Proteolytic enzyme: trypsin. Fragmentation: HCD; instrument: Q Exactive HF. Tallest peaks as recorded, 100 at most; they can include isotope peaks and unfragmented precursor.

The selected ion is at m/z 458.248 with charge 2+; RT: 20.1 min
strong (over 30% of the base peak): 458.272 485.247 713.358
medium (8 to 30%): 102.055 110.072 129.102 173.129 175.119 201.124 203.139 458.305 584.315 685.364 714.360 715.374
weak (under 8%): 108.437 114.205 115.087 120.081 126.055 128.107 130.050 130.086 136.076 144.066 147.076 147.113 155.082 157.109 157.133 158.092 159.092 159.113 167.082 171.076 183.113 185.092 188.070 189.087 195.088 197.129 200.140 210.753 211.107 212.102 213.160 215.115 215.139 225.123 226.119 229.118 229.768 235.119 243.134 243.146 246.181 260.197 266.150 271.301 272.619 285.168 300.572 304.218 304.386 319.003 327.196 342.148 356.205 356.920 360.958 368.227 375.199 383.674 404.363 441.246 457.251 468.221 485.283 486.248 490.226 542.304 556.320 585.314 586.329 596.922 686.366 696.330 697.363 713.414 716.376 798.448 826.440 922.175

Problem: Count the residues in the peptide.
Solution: Residue count: 8.

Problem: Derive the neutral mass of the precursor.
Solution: First m/z − 1.00728, then × 2: 914.481 Da.

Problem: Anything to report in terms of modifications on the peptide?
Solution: No, none.

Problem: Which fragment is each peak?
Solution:
| m/z | ion |
|---|---|
| 713.358 | b6 |
| 485.247 | b4 |
| 584.315 | b5 |
| 685.364 | a6 |
| 203.139 | y2 |
| 714.360 | b6+i |
| 102.055 | imm(E) |
| 201.124 | internal EV-CO |
| 556.320 | a5 |
| 585.314 | b5+i |
| 229.118 | internal EV |
| 215.139 | internal EL-CO |
| 826.440 | b7 |
| 486.248 | b4+i |
| 686.366 | a6+i |
| 468.221 | b4-NH3 |
| 798.448 | a7 |
| 696.330 | b6-NH3 |
| 457.251 | a4 |
| 356.205 | b3 |
| 243.134 | internal EL |
| 211.107 | internal EV-H2O |
| 225.123 | internal EL-H2O |
| 285.168 | b2 |

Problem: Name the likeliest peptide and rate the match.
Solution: RQAEVELA - 99%

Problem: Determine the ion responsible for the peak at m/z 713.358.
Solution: That peak, m/z 713.358, is b6: the first 6 residues (RQAEVE), charge 1+.

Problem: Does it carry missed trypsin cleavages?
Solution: 1 altogether: after R1.

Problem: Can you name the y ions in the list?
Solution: y2.

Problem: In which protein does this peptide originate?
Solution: Plectin (PLEC, Q15149), residues 1648 to 1655.